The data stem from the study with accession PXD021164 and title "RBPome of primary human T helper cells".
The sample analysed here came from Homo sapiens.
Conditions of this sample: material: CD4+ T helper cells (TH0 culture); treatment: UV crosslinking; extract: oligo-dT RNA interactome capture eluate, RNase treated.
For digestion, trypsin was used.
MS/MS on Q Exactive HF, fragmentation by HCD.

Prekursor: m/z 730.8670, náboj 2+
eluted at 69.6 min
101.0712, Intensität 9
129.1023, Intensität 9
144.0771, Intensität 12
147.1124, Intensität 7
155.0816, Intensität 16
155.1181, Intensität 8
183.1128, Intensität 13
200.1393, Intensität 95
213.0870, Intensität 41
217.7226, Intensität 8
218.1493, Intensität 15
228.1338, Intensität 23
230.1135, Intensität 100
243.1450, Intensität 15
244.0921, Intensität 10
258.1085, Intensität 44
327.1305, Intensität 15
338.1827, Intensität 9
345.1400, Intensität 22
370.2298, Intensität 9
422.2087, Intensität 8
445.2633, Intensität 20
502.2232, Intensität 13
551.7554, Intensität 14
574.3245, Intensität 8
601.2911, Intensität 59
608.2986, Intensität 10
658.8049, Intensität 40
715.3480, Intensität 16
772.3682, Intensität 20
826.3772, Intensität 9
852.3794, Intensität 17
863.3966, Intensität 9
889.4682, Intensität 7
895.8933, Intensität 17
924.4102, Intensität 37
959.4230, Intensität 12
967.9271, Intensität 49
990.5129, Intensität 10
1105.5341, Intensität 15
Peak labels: {"147.1124": "y1", "218.1493": "y2", "889.4682": "y8", "990.5129": "y9", "1105.5341": "y10", "228.1338": "b2", "129.1023": "y1-H2O", "608.2986": "y11-H2O++", "338.1827": "b3-H2O", "200.1393": "a2", "327.1305": "int QDT-H2O", "345.1400": "int QDT", "101.0712": "imm(Q)"}
Plausible peptides:
- NIQDTSDLD(+57.02)AIAK, low
- NIQDTSD(+57.02)LDAIAK, very low